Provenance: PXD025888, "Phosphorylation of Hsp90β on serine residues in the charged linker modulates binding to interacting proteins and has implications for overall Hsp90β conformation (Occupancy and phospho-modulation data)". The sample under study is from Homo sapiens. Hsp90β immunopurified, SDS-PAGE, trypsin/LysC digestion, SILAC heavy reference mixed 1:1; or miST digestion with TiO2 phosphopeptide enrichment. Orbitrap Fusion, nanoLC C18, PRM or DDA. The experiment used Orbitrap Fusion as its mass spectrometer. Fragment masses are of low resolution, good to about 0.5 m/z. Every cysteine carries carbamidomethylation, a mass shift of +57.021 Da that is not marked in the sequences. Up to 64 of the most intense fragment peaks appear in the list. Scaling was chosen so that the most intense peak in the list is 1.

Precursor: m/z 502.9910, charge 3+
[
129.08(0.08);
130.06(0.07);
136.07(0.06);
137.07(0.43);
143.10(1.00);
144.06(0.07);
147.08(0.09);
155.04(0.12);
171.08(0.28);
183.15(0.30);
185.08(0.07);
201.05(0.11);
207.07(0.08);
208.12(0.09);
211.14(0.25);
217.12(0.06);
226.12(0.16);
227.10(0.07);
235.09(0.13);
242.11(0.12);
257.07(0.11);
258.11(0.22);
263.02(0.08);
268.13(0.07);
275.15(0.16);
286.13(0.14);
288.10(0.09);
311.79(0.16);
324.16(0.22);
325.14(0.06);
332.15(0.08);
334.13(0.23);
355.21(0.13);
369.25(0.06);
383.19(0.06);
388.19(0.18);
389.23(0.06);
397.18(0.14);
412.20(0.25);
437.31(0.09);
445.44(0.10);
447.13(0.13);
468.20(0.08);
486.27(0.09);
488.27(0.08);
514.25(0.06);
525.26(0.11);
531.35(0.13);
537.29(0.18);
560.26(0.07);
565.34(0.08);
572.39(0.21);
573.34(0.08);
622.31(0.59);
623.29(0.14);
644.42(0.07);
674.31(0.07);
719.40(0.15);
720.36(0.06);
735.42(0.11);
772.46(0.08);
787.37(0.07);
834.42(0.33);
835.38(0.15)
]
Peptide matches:
#1 AK[Label:13C(6)15N(2)]PLLLQLPIGEAK[Label:13C(6)15N(2)], confident
Mods: a heavy SILAC label on K2 and a heavy SILAC label on K14 | Elemental formula: C58[13C]12H123N13[15N]4O18 | Precursor error: -0.3 ppm | Share of listed intensity explained: 29% | Protein match: Ribosome-releasing factor 2, mitochondrial (GFM2, Q969S9) | Protein's organism: Homo sapiens | Precursor neutral mass: 1505.951 Da | Order not fixed by the main ion series: A1-K2, P3-L5
Ions assigned:
[
129.08(0.08) unassigned;
130.06(0.07) unassigned;
136.07(0.06) unassigned;
137.07(0.43) y1-18;
143.10(1.00) unassigned;
144.06(0.07) unassigned;
147.08(0.09) unassigned;
155.04(0.12) y1;
171.08(0.28) unassigned;
183.15(0.30) unassigned;
185.08(0.07) unassigned;
201.05(0.11) unassigned;
207.07(0.08) unassigned;
208.12(0.09) b2;
211.14(0.25) unassigned;
217.12(0.06) unassigned;
226.12(0.16) y2;
227.10(0.07) unassigned;
235.09(0.13) unassigned;
242.11(0.12) unassigned;
257.07(0.11) unassigned;
258.11(0.22) unassigned;
263.02(0.08) unassigned;
268.13(0.07) unassigned;
275.15(0.16) unassigned;
286.13(0.14) unassigned;
288.10(0.09) b3-17;
311.79(0.16) y6^2;
324.16(0.22) unassigned;
325.14(0.06) unassigned;
332.15(0.08) unassigned;
334.13(0.23) unassigned;
355.21(0.13) y3;
369.25(0.06) unassigned;
383.19(0.06) unassigned;
388.19(0.18) unassigned;
389.23(0.06) unassigned;
397.18(0.14) unassigned;
412.20(0.25) y4;
437.31(0.09) unassigned;
445.44(0.10) unassigned;
447.13(0.13) unassigned;
468.20(0.08) unassigned;
486.27(0.09) unassigned;
488.27(0.08) unassigned;
514.25(0.06) b5-17;
525.26(0.11) y5;
531.35(0.13) b5;
537.29(0.18) unassigned;
560.26(0.07) unassigned;
565.34(0.08) unassigned;
572.39(0.21) unassigned;
573.34(0.08) unassigned;
622.31(0.59) y6;
623.29(0.14) y6 M+1;
644.42(0.07) b6;
674.31(0.07) unassigned;
719.40(0.15) unassigned;
720.36(0.06) unassigned;
735.42(0.11) y7;
772.46(0.08) b7;
787.37(0.07) unassigned;
834.42(0.33) unassigned;
835.38(0.15) unassigned
]